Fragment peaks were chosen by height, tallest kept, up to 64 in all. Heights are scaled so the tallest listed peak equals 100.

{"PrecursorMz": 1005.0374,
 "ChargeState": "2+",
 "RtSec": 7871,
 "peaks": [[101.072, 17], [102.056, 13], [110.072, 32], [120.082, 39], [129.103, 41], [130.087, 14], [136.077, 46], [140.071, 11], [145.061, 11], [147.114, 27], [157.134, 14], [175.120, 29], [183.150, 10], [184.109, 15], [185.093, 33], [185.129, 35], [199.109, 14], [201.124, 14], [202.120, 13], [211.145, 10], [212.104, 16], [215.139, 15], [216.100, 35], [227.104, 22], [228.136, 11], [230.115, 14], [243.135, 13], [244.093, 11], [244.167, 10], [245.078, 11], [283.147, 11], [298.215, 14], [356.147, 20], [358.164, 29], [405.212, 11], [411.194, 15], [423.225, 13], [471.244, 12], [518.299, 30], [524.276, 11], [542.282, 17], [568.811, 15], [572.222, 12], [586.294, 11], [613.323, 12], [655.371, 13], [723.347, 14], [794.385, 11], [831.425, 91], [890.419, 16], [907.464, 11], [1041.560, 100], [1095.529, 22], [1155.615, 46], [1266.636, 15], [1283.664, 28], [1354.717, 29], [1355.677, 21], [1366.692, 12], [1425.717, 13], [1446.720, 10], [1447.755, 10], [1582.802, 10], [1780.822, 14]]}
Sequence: ALLEDLAQNPIPTDLTER (very high, 99%)
PTMs: none
Bond coverage: 12 of 17
Source protein: Mitochondrial import receptor subunit TOM20 (TOM20, Q5AIA0)
Protein positions: 65-82
Organism: Candida albicans
Observed mass: 2008.060 Da
Peak identities: 175.120 -> y1 | 405.212 -> y3 | 518.299 -> y4 | 831.425 -> y7 | 1041.560 -> y9 | 1155.615 -> y10 | 1283.664 -> y11 | 1354.717 -> y12 | 1582.802 -> y14 | 185.129 -> b2 | 298.215 -> b3 | 542.282 -> b5 | 655.371 -> b6 | 1266.636 -> y11-NH3 | 524.276 -> b5-H2O | 157.134 -> a2 | 358.164 -> LED internal | 471.244 -> LLED internal | 101.072 -> immonium Q | 102.056 -> immonium E
Probably co-isolated: QTPEETDIGMIAHYFEK, 2+, precursor 1004.98. Ions: 147.114 -> y1 | 230.115 -> b2 | 423.225 -> y3 | 586.294 -> y4 | 723.347 -> y5 | 794.385 -> y6 | 1095.529 -> y9

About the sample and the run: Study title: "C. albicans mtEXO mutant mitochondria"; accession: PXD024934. Sample source (organism): Candida albicans. Conditions of this sample: material: isolated mitochondria; extract: FASP trypsin digest. Digested with trypsin. Instrument: LTQ Orbitrap Elite; fragmentation: HCD.